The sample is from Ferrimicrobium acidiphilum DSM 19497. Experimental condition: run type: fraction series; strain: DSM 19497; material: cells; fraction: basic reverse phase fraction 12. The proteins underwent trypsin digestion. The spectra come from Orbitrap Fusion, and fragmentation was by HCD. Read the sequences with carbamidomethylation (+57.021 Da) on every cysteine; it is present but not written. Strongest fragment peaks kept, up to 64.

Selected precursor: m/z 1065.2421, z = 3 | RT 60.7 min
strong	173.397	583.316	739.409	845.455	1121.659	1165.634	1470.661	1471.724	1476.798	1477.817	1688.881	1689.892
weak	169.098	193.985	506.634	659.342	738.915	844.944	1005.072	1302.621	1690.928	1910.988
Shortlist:
1. AGVGQPSELALAALLNPDPEEPLEIVVAQPR [possible]
What each peak is: 1121.66 = y10 | 1476.80 = y13 | 738.92 = y13++ | 1688.88 = y15 | 844.94 = y15++ | 1165.63 = b13 | 1689.89 = y15 isotope